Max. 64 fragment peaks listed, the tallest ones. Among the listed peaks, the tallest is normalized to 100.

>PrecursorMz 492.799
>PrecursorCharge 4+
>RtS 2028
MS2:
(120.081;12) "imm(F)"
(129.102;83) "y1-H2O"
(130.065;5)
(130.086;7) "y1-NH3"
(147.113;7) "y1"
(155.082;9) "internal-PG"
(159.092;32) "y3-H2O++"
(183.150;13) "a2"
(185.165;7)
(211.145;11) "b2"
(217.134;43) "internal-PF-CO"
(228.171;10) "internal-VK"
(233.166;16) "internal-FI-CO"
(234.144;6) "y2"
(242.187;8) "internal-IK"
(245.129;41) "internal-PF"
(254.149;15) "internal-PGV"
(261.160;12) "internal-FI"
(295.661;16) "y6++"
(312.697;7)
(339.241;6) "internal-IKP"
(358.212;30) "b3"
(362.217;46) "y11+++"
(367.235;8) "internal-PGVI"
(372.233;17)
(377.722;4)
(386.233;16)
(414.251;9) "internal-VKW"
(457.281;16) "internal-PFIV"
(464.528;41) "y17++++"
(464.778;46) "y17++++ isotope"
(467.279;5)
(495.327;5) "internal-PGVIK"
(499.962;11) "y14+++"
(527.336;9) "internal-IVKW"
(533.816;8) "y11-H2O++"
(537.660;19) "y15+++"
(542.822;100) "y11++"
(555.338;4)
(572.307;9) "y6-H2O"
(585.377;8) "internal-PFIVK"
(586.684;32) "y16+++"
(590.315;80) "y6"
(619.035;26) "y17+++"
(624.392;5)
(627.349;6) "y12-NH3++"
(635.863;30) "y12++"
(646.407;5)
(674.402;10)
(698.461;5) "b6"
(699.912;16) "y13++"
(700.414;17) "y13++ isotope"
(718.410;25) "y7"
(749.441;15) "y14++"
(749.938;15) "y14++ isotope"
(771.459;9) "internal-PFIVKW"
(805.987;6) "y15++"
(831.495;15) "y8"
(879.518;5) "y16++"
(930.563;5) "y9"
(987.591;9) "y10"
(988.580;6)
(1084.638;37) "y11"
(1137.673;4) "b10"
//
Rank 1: IPFIVKWPGVIKPGTTSK (0.99)
Molecular formula: C96H154N22O22 | Theoretical neutral mass: 1967.1608 Da | Explained intensity: 92% | Taxon: Akkermansia muciniphila | Neutral mass: 1967.167 Da

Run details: Taxon: Akkermansia muciniphila ATCC BAA-835. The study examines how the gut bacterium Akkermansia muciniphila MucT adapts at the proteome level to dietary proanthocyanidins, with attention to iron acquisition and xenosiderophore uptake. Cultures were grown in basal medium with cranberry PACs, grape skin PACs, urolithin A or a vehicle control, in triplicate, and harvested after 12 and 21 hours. The sample: strain: MucT (ATCC BAA-835); material: cells; medium: basal medium; treatment: vehicle control; time: 12 h. Protease for the digest: trypsin. Mass spectrometer: Orbitrap Exploris 480. Fragmentation method: HCD.